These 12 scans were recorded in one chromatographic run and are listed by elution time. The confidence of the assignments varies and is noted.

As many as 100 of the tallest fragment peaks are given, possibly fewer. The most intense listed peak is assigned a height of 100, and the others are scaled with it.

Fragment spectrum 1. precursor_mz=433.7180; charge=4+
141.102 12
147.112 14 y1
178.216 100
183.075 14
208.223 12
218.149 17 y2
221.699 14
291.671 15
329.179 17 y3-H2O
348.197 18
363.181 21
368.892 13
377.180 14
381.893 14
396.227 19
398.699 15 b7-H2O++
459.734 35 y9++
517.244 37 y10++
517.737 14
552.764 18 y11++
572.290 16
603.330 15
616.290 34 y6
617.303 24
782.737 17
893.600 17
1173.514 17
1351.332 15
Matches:
1. QGTK[GG]VADSSKGPDEAK, fairly confident, 90%
Modifications: a diglycine remnant of ubiquitin on K4 | Molecular formula: C70H118N22O29 | Calculated mass: 1730.8435 Da | Residues the ladder does not order: Q1-V5, S8-K10, G11-E14

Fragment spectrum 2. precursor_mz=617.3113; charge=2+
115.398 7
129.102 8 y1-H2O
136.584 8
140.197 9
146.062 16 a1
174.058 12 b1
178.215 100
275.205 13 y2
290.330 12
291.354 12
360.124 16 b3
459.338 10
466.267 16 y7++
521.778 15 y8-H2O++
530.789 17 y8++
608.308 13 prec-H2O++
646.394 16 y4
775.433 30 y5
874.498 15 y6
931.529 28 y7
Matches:
1. [Acetyl]-MEGVEEK[GG]KK, leaning, 75%
2. [Acetyl]-MEGVEEKK[GG]K, doubtful, 15%
3. [Acetyl]-MEGVEEKKK[GG], doubtful, 5%

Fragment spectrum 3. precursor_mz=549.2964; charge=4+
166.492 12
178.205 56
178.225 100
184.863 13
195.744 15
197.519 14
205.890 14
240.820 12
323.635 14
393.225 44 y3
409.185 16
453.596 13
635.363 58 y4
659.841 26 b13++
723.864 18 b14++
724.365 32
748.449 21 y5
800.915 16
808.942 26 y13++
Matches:
1. GATYGKPVHHGVNQLK[GG]FAR, fairly confident, 90%
Modifications: a diglycine remnant of ubiquitin on K16 | Molecular formula: C98H152N32O26 | Calculated mass: 2193.1556 Da | Residues the ladder does not order: G1-K6, P7-N13, F17-R19

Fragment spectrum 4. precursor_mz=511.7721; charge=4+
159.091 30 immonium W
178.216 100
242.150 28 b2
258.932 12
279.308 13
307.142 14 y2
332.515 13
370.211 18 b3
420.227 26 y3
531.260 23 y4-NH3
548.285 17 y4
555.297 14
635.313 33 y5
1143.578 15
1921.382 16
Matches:
1. LQQIK[GG]EKPSGWSQIC[Carbamidomethyl]K, tentative, 50%
2. LQQIKEK[GG]PSGWSQIC[Carbamidomethyl]K, tentative, 40%

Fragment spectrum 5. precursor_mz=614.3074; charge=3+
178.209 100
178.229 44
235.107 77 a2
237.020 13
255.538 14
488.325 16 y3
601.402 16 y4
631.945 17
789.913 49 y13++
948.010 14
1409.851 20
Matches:
1. DFSAFKDADNELK[GG]VK, tentative, 60%

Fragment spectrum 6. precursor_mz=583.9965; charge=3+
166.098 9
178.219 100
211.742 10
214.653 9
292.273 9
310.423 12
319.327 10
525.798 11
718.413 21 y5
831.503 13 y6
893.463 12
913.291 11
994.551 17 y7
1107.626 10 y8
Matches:
1. LNNTTVLYLK[GG]EVTK, fairly confident, 85%
Modifications: a diglycine remnant of ubiquitin on K10 | Molecular formula: C78H132N20O25 | Calculated mass: 1748.9672 Da | Residues the ladder does not order: L1-V6, K10-K14

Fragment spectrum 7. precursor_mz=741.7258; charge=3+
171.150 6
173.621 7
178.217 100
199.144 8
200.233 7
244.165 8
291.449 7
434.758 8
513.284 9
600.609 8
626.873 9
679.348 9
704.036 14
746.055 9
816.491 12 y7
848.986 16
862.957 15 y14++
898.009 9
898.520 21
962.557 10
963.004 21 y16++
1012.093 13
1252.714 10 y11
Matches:
1. LGQAEK[GG]TELDAHLENLLSK, tentative, 60%

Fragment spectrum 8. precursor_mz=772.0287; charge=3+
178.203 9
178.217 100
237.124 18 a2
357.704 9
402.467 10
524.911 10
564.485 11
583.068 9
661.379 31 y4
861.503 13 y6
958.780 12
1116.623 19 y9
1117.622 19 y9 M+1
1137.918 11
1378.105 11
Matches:
1. TYGTWWDQC[Carbamidomethyl]PSASLPFK[GG]R, tentative, 60%

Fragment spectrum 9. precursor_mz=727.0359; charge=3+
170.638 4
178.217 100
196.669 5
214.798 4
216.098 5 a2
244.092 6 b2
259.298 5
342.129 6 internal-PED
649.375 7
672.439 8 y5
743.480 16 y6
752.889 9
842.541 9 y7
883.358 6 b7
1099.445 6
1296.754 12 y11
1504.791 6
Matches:
1. NEYFEAEPEDLVAGIK[GG]IK, fairly confident, 90%
Modifications: a diglycine remnant of ubiquitin on K16 | Molecular formula: C98H151N23O33 | Calculated mass: 2178.0845 Da | Residues the ladder does not order: N1-E2, Y3-E7, P8-L11, G14-K18

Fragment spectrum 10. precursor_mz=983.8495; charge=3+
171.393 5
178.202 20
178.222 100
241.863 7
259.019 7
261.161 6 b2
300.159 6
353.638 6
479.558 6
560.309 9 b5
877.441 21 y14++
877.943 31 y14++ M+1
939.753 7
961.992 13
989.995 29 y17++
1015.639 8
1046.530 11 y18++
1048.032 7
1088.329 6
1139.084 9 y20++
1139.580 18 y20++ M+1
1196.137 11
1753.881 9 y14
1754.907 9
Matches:
1. LFVEALGQIGPAPPLK[GG]VHVDC[Carbamidomethyl]MTSQK, tentative, 60%

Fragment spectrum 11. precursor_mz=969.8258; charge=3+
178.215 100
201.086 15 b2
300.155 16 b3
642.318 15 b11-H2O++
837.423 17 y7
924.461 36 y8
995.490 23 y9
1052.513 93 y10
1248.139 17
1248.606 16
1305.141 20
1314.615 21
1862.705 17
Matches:
1. EAVLSC[Carbamidomethyl]SQALK[GG]IVDNLGASGNSLYQR, fairly confident, 90%
Modifications: carbamidomethylation on C6 and a diglycine remnant of ubiquitin on K11 | Molecular formula: C122H203N37O43S | Calculated mass: 2906.4556 Da | Residues the ladder does not order: E1-A2, L4-L16, G20-R26

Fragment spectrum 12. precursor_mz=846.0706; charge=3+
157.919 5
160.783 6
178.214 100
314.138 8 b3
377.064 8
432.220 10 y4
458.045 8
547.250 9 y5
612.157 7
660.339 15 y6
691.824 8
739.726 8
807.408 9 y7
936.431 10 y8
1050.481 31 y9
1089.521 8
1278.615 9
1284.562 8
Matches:
1. DPTQDAEFLK[GG]NLNEFLDAEGR, fairly confident, 90%
Modifications: a diglycine remnant of ubiquitin on K10 | Molecular formula: C109H166N30O40 | Calculated mass: 2535.1878 Da | Residues the ladder does not order: D1-T3, Q4-L12, A18-R21

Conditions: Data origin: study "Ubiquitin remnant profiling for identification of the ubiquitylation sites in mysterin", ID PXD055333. Sample source (organism): Homo sapiens. Sample details: strain: HEK293T; material: cells; extract: K-ε-GG ubiquitin remnant peptide enrichment. The protease here was trypsin. Instrument = Orbitrap Fusion Lumos; fragmentation = HCD.